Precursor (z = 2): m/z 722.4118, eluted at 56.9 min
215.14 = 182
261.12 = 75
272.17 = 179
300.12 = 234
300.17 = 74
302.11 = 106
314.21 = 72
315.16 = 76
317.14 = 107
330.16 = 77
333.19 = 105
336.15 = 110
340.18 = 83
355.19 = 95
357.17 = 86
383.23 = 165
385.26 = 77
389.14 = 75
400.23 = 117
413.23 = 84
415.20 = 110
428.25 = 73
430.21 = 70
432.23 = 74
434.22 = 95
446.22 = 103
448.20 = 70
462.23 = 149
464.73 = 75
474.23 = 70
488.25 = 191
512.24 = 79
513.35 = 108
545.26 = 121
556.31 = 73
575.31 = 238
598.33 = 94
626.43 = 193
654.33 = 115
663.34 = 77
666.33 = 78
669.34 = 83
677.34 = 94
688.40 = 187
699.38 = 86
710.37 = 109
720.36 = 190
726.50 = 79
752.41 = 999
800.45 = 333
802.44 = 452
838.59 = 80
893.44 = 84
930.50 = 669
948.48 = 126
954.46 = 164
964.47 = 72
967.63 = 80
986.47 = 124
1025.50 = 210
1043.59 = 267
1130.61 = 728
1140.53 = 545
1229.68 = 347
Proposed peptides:
1. TIVSIQNLIESAR	99%
PTMs: none; Chemical formula: C62H110N18O21; Monoisotopic mass: 1442.8093 Da; Mass error: -0.2 ppm; Intensity explained: 35%; Bond coverage: 9 of 12; Neutral mass: 1442.809 Da
Fragment matches: y10 at 1130.61, y8 at 930.50, y7 at 802.44, y11 at 1229.68, y9 at 1043.59, y5 at 575.31, y6 at 688.40, b2 at 215.14, b4-H2O at 383.23, y4 at 462.23, y3 at 333.19, int. IES at 330.16, int. VSIQ at 428.25, b3 at 314.21

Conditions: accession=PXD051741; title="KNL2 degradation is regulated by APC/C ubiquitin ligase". Species of origin: Arabidopsis thaliana. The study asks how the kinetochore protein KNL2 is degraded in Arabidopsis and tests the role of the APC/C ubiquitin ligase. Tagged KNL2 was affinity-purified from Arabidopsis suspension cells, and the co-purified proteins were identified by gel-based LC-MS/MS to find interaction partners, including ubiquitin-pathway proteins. The sample: extract: IgG bead affinity purification, in-gel tryptic digest. The digestion used trypsin. Acquisition instrument: maXis.